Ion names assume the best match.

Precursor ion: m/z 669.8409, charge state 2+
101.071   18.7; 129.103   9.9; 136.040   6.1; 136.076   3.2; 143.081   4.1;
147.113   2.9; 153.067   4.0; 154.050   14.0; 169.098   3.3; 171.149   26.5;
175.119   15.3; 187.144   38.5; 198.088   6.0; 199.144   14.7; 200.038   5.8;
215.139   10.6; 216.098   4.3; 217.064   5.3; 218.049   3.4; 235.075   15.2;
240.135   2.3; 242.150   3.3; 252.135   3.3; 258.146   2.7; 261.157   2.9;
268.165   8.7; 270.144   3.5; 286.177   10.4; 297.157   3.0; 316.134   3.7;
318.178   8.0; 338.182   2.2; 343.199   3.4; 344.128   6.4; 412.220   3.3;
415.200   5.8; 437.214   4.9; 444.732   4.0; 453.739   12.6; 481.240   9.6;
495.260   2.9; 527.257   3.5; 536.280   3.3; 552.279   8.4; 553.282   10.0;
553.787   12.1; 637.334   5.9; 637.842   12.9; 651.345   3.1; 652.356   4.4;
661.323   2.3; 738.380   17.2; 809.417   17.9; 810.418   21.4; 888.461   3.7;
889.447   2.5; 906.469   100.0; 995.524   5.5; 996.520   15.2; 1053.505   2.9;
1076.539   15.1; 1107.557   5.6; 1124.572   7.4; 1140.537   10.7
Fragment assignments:
m/z 169.098: internal-PA
m/z 171.149: a2
m/z 175.119: y1
m/z 199.144: b2
m/z 217.064: internal-SM(+15.99)-18
m/z 235.075: internal-SM(+15.99)
m/z 252.135: internal-PAT-18
m/z 268.165: b3-18
m/z 270.144: internal-PAT
m/z 286.177: b3
m/z 316.134: internal-M(+15.99)PA
m/z 415.200: b4-18
m/z 437.214: y3
m/z 444.732: y8-18(2+)
m/z 453.739: y8(2+)
m/z 495.260: y9-64(2+)
m/z 527.257: y9(2+)
m/z 536.280: y4
m/z 637.334: y5
m/z 637.842: parent-64(2+)
m/z 661.323: parent-17(2+)
m/z 738.380: y6
m/z 809.417: y7
m/z 888.461: y8-18
m/z 889.447: y8-17
m/z 906.469: y8
m/z 1053.505: y9
m/z 1076.539: y10-64
m/z 1140.537: y10
Sequence: VVSM(+15.99)PATTVFDR - very strong
Calculated mass: 1337.6649 Da | Precursor mass error: +1.7 ppm | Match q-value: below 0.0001 | Precursor neutral mass: 1337.667 Da

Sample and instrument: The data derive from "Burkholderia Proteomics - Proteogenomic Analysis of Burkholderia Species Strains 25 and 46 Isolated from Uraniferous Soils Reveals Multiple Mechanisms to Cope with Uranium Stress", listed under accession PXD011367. Material from Burkholderia sp. H5.7(2011) was analysed. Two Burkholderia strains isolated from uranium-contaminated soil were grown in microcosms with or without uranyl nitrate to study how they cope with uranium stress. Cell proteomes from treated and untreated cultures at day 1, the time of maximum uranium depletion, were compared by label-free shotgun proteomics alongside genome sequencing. Conditions of this sample: strain: SRS-46; genome: SAMN08567954; material: cells; treatment: untreated (no uranium); dose: 0 µM uranium; time: 1 day; medium: 4 M medium with 0.04% yeast extract. Peptides were generated by digestion with trypsin. The measurements were made on Q Exactive.